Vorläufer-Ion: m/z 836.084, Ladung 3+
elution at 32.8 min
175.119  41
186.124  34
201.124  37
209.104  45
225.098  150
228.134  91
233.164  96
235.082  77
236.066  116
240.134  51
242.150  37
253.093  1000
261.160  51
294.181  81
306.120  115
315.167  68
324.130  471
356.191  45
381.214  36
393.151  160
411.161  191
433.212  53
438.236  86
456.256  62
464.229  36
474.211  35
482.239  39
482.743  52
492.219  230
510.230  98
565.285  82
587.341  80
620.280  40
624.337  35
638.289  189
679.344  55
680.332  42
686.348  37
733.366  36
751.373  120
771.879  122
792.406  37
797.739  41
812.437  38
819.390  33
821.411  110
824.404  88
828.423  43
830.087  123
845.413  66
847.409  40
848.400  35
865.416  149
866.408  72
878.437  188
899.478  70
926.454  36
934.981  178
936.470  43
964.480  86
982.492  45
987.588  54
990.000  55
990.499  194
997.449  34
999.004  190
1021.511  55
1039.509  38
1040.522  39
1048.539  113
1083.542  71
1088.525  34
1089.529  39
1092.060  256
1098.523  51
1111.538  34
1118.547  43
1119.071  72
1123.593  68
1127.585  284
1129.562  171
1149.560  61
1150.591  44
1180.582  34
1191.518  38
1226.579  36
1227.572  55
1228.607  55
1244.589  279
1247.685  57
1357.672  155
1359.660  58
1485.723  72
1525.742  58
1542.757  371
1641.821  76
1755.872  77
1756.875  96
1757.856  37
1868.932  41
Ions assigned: y_2+ (294.181), y_3+ (381.214), y_4+ (438.236), y_6+ (686.348), y_8+ (899.478), y_10+ (1129.562), y_10++ (565.285), y_11+ (1244.589), y_12+ (1357.672), y_12++ (679.344), y_13+ (1485.723), y_14+ (1542.757), y_14++ (771.879), y_15+ (1641.821), y_15++ (821.411), y_16+ (1755.872), y_16++ (878.437), y_17+ (1868.932), y_17++ (934.981), y_18++ (999.004), y_19++ (1048.539), y_20++ (1092.060), y_21++ (1127.585), y_22+++ (797.739), b_2+ (253.093), b_3+ (324.130), b_4+ (411.161), b_5+ (510.230), b_6+ (638.289), b_7+ (751.373), b_8+ (865.416), b_8++ (433.212), b_9+ (964.480), b_9++ (482.743), b_10+ (1021.511), b_11+ (1149.560), b_22++ (1180.582), y_10-H2O+ (1111.538), y_11-H2O+ (1226.579), y_11-NH3+ (1227.572), y_14-NH3+ (1525.742), y_17-NH3++ (926.454), y_18-H2O++ (990.000), y_18-NH3++ (990.499), y_20-NH3++ (1083.542), y_21-NH3++ (1119.071), b_2-H2O+ (235.082), b_3-H2O+ (306.120), b_4-H2O+ (393.151), b_5-H2O+ (492.219), b_6-H2O+ (620.280), b_7-H2O+ (733.366), b_8-H2O+ (847.409), b_8-NH3+ (848.400), b_13-H2O+ (1359.660), b_13-H2O++ (680.332), b_21-NH3++ (1098.523), a_2+ (225.098), a_5+ (482.239), precursor-H2O+++ (830.087), int(HA) (209.104), int(VQ) (228.134), int(QL) (242.150), int(SVQ) (315.167), int(QLN) (356.191), y_16+ M+1 (1756.875)
Putative IDs: {"DHASVQLNVGQIDETGRFTGSFK": 0.99}
Chemical formula: C108H168N32O37
Calculated mass: 2505.2248 Da
Intensity explained: 82%
Bonds covered: 19 of 22
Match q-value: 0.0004
Residues the ladder does not order: E14-T15, G16-R17, F18-T19

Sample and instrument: Organism(s): Pocillopora acuta. The peptides result from digestion with trypsin. Mass spectrometer Q Exactive HF, fragmentation HCD.